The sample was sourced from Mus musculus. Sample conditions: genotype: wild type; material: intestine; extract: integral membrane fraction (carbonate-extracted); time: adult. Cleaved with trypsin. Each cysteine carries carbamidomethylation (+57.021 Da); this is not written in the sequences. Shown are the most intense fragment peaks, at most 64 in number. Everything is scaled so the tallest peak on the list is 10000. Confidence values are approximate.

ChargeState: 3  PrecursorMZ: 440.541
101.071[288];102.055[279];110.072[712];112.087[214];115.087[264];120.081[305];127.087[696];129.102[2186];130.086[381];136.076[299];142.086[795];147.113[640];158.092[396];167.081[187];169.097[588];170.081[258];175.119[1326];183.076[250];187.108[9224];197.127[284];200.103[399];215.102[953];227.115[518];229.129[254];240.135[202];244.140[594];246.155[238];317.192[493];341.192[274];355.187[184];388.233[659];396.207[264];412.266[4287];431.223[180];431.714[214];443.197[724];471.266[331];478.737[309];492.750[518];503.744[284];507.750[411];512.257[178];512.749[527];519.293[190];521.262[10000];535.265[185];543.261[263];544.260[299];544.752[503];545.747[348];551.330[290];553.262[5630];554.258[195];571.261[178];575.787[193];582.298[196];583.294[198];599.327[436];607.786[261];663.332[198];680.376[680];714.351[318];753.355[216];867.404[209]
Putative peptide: DVGNRDQM(+15.99)AAAR
P(correct): 0.99
Close rivals: none
Elemental formula: C50H86N20O20S | Monoisotopic mass: 1318.6048 Da | Bond coverage: 7 of 11 | Source protein: Catenin alpha-1 (Ctnna1, P26231) | Residues: 200-211 | Order taken from the database: D1-V2, G3-D6
Annotated peaks:
521.262 → y10-CH4SO(2+)
187.108 → a2
553.262 → y10(2+)
175.119 → y1
215.102 → b2
443.197 → internal GNRD
388.233 → y4
544.752 → y10-NH3(2+)
317.192 → y3
599.327 → y6-CH4SO
158.092 → y1-NH3
471.266 → y5-CH4SO
714.351 → y7-CH4SO
544.260 → y10-H2O(2+)
101.071 → immonium Q
229.129 → y2-NH3
246.155 → y2
112.087 → immonium R-NH3
663.332 → y6
535.265 → y5